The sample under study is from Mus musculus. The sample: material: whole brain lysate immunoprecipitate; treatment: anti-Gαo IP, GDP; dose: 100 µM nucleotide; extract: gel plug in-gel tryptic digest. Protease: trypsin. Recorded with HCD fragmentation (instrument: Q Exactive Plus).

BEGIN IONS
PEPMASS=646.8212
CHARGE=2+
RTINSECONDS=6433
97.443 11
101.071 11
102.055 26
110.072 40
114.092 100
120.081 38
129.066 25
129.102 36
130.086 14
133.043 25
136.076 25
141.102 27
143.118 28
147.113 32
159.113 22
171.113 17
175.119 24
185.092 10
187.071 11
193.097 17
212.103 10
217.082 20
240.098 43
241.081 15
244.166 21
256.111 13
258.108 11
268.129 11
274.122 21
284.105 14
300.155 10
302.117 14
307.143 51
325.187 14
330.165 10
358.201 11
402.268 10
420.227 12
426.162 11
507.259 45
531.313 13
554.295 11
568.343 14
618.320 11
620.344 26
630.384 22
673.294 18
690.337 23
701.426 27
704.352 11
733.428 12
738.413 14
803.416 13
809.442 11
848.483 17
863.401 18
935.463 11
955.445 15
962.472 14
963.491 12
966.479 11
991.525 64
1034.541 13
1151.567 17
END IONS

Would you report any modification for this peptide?
Affirmative: acetylation on the N-terminus, carbamidomethylation on C2 and carbamidomethylation on C10.

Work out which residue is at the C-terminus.
That is lysine (K).

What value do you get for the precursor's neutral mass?
Result 1291.628 Da; calc: (m/z − 1.00728) × 2.

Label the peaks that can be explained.
114.092 (a1); 991.525 (y9); 307.143 (y2); 507.259 (y4); 129.102 (y1-H2O); 147.113 (y1); 620.344 (y5); 133.043 (imm. C(cam)); 274.122 (a2); 673.294 (b6); 284.105 (b2-H2O); 302.117 (b2); 130.086 (y1-NH3); 420.227 (y3); 733.428 (y6)

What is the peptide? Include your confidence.
[Acetyl]-VC[Carbamidomethyl]GSNLLSIC[Carbamidomethyl]K
Confidence: 90%

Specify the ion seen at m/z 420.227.
Ion y3 is the peak at m/z 420.227: the last 3 residues (ICK), charge 1+.